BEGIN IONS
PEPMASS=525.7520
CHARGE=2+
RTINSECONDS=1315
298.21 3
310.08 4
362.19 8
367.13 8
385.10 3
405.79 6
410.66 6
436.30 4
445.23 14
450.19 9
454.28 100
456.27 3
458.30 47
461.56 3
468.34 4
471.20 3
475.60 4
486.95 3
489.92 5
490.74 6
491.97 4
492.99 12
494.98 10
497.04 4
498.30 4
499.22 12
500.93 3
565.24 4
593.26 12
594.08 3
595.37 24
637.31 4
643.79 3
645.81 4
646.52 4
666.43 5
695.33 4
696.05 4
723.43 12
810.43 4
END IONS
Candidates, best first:
1. [+27.9949]-DPSGAHPSVR (probable, 85%)
2. other (outside chance, 15%)
Precursor error: +0.4 ppm; Share of listed intensity explained: 69%; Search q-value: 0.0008; Observed mass: 1049.489 Da
Fragment annotation: y5(2+) 298.21 | b3-H2O 310.08 | y7(2+) 362.19 | b4-H2O 367.13 | b4 385.10 | y8(2+) 405.79 | y9-H2O(2+) 445.23 | y9(2+) 454.28 | b5 456.27 | y4 458.30 | a6 565.24 | b6 593.26 | b6 13C 594.08 | y5 595.37 | y6 666.43 | y7 723.43 | y8 810.43

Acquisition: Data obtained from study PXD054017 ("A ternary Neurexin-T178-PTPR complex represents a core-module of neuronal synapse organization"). The study covers Mus musculus and Rattus norvegicus. Proteolysis: trypsin. Fragment tolerance: 0.5 m/z.